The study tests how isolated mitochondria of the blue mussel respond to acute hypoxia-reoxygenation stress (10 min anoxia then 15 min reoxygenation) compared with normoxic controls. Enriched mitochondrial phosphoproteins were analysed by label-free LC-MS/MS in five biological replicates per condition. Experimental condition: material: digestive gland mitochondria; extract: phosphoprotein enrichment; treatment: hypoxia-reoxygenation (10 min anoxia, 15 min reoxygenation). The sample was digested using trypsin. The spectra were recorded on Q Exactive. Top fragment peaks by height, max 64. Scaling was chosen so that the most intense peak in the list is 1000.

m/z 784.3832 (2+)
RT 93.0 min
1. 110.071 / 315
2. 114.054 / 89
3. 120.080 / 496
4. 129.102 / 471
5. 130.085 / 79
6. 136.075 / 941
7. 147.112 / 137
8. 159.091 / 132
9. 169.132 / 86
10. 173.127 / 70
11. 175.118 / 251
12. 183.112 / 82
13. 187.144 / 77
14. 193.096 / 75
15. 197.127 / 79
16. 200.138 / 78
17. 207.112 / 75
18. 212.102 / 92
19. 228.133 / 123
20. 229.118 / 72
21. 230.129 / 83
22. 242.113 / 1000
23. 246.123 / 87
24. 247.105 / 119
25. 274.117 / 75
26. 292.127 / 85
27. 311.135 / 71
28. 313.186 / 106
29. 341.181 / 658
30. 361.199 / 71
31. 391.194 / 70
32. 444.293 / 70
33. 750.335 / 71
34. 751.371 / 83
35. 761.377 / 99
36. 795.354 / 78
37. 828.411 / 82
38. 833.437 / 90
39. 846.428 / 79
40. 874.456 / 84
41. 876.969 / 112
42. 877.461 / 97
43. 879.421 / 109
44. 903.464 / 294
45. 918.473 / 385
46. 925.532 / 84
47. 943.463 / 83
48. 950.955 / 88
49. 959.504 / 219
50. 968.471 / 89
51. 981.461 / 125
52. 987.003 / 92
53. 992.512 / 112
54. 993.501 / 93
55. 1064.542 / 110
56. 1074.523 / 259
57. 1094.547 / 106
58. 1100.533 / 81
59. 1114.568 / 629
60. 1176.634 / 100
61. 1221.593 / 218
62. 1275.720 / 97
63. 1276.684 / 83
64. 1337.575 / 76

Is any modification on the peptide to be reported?
Modifications to report: none.

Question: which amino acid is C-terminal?
It is arginine (R).

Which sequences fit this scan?
QFAFDLENNKWR
Match confidence: near certain, 99%

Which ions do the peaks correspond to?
{"y1": 175.118, "y2": 361.199, "y6": 846.428, "y7": 959.504, "y8": 1074.523, "y9": 1221.593, "y6-H2O": 828.411, "immonium F": 120.080, "immonium W": 159.091}